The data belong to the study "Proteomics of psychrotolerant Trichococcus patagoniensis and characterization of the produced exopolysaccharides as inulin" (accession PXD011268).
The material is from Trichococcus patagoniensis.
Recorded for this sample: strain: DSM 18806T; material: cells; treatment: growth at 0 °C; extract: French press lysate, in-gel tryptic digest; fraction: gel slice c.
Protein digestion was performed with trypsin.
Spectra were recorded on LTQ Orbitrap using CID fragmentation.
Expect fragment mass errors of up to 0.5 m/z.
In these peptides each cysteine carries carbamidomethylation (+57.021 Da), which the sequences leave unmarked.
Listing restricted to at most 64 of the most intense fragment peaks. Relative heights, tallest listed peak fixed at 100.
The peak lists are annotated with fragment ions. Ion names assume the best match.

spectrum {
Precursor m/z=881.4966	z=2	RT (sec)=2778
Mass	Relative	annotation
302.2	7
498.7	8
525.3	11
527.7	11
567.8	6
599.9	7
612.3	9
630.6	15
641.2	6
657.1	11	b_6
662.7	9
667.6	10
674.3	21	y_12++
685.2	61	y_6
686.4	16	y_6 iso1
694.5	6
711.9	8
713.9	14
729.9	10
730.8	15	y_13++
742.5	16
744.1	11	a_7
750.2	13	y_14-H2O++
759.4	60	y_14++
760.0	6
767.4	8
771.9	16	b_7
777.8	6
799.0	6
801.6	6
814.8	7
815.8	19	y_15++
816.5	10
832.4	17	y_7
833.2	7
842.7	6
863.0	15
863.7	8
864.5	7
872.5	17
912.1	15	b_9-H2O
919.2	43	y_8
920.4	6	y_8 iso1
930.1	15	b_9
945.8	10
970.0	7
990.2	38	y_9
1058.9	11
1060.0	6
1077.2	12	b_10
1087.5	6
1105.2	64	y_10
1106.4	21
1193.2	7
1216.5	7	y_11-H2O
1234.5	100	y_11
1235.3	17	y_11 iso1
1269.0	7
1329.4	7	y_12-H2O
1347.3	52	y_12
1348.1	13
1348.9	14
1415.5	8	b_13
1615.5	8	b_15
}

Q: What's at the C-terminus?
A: Lysine, written K.

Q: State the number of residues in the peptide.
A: Length: 16 residues.

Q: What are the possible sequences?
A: MLGLLEDASFPIKSLK 0.99